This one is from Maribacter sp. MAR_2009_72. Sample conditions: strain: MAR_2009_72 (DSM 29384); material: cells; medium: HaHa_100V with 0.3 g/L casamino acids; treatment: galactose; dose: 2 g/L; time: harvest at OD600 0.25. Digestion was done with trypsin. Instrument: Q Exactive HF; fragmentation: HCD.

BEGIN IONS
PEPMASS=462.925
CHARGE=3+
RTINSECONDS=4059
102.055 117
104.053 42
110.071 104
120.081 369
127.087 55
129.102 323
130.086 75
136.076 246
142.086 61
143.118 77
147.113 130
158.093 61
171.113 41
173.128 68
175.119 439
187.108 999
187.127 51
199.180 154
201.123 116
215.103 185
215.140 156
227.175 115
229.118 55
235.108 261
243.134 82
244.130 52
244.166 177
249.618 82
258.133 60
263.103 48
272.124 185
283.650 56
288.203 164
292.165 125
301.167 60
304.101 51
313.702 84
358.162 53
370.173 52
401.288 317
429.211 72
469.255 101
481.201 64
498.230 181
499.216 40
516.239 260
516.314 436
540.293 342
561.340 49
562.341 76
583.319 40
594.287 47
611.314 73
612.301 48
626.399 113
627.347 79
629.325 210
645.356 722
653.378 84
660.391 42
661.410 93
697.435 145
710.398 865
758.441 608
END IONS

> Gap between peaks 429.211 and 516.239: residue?
The match is serine (S): gap 87.028, residue mass 87.032.

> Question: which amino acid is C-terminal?
That is arginine (R).

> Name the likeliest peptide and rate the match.
DKGQSILEDLLR, 99%

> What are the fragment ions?
  645.356 y5
  758.441 y6
  175.119 y1
  516.314 y4
  401.288 y3
  516.239 b5
  629.325 b6
  498.230 b5-H2O
  288.203 y2
  102.055 immonium E
  249.618 b5-H2O++
  627.347 y5-H2O
  611.314 b6-H2O
  429.211 b4
  158.093 y1-NH3
  358.162 internal LED
  244.130 b2
  612.301 b6-NH3
  499.216 b5-NH3